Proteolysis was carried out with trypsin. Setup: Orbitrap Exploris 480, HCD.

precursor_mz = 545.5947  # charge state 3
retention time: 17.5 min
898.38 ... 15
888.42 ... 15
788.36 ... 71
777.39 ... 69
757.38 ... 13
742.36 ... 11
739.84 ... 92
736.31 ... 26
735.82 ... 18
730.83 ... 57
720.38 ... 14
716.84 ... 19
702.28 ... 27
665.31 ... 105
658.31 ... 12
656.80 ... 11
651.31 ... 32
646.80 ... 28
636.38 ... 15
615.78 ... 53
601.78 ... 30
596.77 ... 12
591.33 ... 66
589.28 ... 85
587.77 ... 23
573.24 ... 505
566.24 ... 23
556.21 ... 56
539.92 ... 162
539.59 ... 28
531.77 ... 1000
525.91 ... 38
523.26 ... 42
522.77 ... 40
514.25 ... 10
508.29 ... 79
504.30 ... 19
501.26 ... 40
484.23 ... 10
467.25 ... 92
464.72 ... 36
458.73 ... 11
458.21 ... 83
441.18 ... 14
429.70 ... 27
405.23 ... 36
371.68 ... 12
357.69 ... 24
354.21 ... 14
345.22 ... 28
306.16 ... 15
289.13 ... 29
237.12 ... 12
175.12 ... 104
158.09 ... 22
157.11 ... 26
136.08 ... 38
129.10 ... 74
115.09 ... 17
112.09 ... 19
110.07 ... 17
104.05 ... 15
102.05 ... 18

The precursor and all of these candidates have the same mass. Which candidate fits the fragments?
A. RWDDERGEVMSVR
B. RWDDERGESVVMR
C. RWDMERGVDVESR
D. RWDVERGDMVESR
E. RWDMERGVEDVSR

(B)

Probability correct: 99%
Assignments: 175.12 (y1); 306.16 (y2); 405.23 (y3); 504.30 (y4); 591.33 (y5); 777.39 (y7); 467.25 (y8^2); 531.77 (y9^2); 589.28 (y10^2); 646.80 (y11^2); 739.84 (y12^2); 458.21 (b3); 573.24 (b4); 702.28 (b5); 429.70 (b6^2); 566.24 (b9^2); 615.78 (b10^2); 665.31 (b11^2); 730.83 (b12^2); 157.11 (y1-18); 158.09 (y1-17); 289.13 (y2-17); 458.73 (y8-17^2); 522.77 (y9-18^2); 523.26 (y9-17^2); 441.18 (b3-17); 556.21 (b4-17); 898.38 (b7-17); 656.80 (b11-17^2); 539.59 (parent-18^3); 539.92 (parent-17^3); 102.05 (Imm-E); 104.05 (Imm-M); 112.09 (Imm-R-17)
Probable co-eluting peptide: TYRPSHADYTYDAKYGIR/4 at m/z 545.02, with 345.22 (y3); 508.29 (y4); 636.38 (y5); 742.36 (b6)